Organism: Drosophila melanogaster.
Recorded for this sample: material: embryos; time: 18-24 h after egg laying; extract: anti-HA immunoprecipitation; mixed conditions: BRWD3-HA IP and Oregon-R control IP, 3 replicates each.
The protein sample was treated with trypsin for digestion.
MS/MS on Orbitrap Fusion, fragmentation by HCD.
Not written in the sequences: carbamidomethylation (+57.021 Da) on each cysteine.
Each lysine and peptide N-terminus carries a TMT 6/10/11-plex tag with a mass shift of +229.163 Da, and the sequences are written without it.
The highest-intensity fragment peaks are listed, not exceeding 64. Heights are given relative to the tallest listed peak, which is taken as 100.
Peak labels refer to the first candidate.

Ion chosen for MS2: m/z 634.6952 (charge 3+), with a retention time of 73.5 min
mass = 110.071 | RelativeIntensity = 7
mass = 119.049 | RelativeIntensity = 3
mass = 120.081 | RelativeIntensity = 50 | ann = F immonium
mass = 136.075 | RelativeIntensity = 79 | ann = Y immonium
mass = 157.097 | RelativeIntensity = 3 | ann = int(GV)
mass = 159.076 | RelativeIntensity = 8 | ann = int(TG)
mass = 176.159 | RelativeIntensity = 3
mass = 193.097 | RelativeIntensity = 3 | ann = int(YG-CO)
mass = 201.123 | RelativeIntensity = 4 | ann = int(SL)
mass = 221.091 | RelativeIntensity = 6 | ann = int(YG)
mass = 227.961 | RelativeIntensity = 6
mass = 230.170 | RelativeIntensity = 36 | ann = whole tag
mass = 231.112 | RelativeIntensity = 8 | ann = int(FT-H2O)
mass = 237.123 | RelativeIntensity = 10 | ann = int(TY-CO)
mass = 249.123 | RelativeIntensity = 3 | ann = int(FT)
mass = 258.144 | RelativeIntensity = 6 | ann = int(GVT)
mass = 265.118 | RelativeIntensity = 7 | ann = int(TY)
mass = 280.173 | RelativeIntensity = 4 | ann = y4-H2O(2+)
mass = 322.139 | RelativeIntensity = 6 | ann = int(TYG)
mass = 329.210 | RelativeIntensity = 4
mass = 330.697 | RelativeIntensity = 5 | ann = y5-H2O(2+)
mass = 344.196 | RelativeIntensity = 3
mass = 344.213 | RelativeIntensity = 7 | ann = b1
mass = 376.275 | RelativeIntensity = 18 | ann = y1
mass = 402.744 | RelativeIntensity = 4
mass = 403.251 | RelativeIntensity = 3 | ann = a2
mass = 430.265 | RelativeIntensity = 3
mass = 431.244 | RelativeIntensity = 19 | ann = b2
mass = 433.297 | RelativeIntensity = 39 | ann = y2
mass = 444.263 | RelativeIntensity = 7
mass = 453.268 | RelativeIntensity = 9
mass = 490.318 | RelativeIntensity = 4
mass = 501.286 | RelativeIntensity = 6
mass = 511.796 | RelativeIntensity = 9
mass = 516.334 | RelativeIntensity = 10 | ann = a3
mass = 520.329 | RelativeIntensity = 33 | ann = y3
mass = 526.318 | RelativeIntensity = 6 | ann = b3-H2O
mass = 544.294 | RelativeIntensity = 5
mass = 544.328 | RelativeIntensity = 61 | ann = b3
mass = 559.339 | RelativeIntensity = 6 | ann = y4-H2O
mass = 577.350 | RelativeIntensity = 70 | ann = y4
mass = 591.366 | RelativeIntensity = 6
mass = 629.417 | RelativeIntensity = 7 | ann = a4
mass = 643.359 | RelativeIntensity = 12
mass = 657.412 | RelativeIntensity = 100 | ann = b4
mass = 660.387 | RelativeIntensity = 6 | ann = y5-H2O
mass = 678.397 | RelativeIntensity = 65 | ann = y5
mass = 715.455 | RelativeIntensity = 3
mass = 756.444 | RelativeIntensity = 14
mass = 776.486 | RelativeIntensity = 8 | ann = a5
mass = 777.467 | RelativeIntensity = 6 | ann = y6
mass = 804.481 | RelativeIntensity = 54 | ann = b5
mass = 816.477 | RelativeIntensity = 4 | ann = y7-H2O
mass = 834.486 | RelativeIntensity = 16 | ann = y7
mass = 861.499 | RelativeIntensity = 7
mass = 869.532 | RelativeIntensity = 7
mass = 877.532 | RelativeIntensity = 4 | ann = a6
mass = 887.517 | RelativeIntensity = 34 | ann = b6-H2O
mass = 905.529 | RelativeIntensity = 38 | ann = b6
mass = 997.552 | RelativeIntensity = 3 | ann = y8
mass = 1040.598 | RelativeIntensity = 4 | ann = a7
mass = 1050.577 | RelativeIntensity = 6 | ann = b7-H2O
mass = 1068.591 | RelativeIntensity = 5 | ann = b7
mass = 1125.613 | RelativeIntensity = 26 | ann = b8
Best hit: NSLLFTYGVTGSGK
Confidence: very strong, 99%
Other candidates: none in contention
Modified residues: only the fixed ones
Chemical formula: C81[13C]8H142N18[15N]2O25
Theoretical neutral mass: 1901.0664 Da
Mass error: -1.4 ppm
Intensity explained: 88%
Bond coverage: 13 of 13
Source protein: Kinesin-like protein (pav, Q8SXT9)
Position in protein: 119-132